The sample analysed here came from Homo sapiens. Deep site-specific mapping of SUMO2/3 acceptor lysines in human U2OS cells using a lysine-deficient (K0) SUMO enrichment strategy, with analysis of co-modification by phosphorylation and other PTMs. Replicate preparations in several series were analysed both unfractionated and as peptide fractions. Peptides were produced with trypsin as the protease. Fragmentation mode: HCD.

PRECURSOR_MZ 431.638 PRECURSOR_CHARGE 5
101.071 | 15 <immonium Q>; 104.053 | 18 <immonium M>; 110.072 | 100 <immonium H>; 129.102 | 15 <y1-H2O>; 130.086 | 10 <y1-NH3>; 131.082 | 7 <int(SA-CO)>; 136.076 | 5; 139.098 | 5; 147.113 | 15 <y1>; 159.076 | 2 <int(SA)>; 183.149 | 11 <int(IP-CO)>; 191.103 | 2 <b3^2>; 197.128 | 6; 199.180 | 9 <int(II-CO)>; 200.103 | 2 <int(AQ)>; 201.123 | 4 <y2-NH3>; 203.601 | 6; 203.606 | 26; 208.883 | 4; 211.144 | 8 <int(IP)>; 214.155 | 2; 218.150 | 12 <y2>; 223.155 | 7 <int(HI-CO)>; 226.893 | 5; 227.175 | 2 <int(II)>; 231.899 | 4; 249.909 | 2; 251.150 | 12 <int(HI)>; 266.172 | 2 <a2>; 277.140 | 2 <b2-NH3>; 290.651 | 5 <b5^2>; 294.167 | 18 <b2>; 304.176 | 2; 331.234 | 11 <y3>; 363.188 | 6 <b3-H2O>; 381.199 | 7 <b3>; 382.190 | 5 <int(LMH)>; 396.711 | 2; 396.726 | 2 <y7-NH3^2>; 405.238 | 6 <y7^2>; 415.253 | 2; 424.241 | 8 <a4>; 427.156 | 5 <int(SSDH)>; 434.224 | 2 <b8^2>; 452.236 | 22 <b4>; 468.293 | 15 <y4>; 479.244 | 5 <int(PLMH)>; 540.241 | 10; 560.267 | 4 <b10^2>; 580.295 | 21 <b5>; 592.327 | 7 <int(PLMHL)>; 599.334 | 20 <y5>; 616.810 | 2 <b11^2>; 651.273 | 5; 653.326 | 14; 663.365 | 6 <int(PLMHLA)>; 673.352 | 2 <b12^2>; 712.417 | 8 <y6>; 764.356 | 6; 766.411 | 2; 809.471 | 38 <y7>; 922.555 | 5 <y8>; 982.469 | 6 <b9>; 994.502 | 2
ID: RHSAQLSSDHIIPLMHLAK [0.99]
Elemental formula: C94H156N30O26S | Calculated mass: 2153.1528 Da | Bond coverage: 15 of 18 | Protein match: Zinc finger protein 106 (ZNF106, Q9H2Y7) | Location: 935-953 | Taxon: Homo sapiens | Residues the ladder does not order: R1-H2, L6-S8